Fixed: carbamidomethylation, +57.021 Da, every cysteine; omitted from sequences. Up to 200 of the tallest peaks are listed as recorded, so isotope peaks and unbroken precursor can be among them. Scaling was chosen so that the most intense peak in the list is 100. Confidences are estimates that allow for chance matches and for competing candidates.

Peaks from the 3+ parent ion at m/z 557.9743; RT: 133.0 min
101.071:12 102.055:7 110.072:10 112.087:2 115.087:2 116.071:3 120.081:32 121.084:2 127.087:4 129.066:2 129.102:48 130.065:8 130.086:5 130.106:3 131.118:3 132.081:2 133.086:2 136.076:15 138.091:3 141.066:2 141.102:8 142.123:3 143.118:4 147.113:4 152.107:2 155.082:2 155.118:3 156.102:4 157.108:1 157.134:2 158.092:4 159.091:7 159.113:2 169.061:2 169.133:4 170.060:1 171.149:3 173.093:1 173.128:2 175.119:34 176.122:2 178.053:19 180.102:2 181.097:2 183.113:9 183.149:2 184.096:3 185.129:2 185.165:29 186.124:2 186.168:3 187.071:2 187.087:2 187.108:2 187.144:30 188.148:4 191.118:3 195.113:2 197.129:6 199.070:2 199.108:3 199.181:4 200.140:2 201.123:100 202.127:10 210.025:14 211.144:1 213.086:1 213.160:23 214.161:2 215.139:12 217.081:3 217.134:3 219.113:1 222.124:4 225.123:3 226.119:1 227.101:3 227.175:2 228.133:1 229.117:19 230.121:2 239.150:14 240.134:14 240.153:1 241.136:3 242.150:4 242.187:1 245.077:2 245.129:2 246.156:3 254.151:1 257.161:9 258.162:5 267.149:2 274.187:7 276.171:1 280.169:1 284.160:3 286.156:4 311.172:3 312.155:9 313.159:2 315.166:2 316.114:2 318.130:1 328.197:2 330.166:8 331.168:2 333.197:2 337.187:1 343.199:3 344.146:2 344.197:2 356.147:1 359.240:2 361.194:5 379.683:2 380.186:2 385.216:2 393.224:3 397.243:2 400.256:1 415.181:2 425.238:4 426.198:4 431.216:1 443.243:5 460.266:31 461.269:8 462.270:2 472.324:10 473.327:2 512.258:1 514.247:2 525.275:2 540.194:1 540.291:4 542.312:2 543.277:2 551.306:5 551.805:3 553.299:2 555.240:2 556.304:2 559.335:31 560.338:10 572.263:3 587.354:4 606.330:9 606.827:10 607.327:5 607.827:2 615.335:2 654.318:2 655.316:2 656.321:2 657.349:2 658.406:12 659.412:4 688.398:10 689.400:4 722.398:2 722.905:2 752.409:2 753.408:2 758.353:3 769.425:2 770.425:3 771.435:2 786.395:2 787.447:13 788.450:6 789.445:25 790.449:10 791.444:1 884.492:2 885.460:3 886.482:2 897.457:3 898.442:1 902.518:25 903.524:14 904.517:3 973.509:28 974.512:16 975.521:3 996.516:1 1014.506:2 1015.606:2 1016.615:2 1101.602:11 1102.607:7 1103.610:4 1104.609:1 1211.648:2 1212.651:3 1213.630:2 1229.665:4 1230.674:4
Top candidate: DLTIQKADEVVWVR
Posterior probability: 99%
Alternatives: none
Molecular formula: C75H122N20O23 | Calculated mass: 1670.8992 Da | Species: Homo sapiens | Observed mass: 1670.901 Da
Explained peaks: 175.119 y1+, 274.187 y2+, 460.266 y3+, 280.169 y4++, 658.406 y5+, 787.447 y6+, 973.509 y8+, 1101.602 y9+, 551.306 y9++, 1229.665 y10+, 615.335 y10++, 722.398 y12++, 229.117 b2+, 330.166 b3+, 443.243 b4+, 885.460 b8+, 1014.506 b9+, 1212.651 b11+, 606.827 b11++, 157.108 y1-H2O+, 158.092 y1-NH3+, 257.161 y2-NH3+, 222.124 y3-NH3++, 542.312 y4-NH3+, 769.425 y6-H2O+, 385.216 y6-H2O++, 1211.648 y10-H2O+, 606.330 y10-H2O++, 312.155 b3-H2O+, 425.238 b4-H2O+, 553.299 b5-H2O+, 753.408 b7-NH3+, 201.123 a2+, 315.166 internal-KAD, 316.114 internal-ADE, 328.197 internal-QKA, 343.199 internal-TIQ, 344.146 internal-DEV, 415.181 internal-ADEV, 101.071 immonium Q, 102.055 immonium E, 112.087 immonium R-NH3, 159.091 immonium W, 176.122 y1+ iso1, 202.127 a2+ iso1, 230.121 b2+ iso1, 313.159 b3-H2O+ iso1, 331.168 b3+ iso1, 461.269 y3+ iso1, 462.270 y3+ iso2, 551.805 y9++ iso1, 607.327 b11++ iso1, 607.827 b11++ iso2, 659.412 y5+ iso1, 722.905 y12++ iso1, 788.450 y6+ iso1, 974.512 y8+ iso1, 975.521 y8+ iso2, 1102.607 y9+ iso1, 1103.610 y9+ iso2, 1104.609 y9+ iso3, 1230.674 y10+ iso1

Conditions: The analysed material came from Homo sapiens. Digestion protease: trypsin. Fragmentation mode: HCD.